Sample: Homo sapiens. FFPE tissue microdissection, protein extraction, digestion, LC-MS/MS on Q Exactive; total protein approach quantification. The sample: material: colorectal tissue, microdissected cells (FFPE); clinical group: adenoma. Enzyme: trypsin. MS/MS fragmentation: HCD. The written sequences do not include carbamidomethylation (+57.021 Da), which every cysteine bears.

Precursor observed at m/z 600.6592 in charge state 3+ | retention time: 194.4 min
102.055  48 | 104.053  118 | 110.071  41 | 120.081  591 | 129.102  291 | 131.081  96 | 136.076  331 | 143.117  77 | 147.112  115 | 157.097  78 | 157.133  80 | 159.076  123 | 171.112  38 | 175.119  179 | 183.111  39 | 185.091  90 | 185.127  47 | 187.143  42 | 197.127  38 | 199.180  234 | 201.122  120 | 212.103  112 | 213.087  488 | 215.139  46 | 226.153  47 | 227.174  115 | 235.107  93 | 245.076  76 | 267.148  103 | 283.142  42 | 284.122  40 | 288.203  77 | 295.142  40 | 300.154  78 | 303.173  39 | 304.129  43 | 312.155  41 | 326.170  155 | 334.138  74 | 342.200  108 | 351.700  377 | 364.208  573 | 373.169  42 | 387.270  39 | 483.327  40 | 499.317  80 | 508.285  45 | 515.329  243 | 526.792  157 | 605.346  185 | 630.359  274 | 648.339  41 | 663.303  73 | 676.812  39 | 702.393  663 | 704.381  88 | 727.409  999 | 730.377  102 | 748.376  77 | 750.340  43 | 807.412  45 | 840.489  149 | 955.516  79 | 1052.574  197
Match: ILDFSATPDLPDQVLR
ID confidence: 99%
Formula: C81H130N20O26 | Theoretical neutral mass: 1798.9465 Da | Share of listed intensity explained: 56% | From protein: Rap guanine nucleotide exchange factor 2 (RAPGEF2, Q9Y4G8) | Protein positions: 596-611 | Organism: Homo sapiens | Precursor neutral mass: 1798.956 Da
Fragment matches: 727.41 y6 | 120.08 imm F | 364.21 y6^2 | 213.09 internal PD | 630.36 y5 | 515.33 y4 | 199.18 a2 | 1052.57 y9 | 175.12 y1 | 526.79 y9^2 | 326.17 internal PDL | 840.49 y7 | 159.08 internal SA | 227.17 b2 | 342.20 b3 | 730.38 b7-H2O | 131.08 internal SA-CO | 235.11 internal FS | 185.09 internal PD-CO | 955.52 y8 | 748.38 b7 | 288.20 y2 | 387.27 y3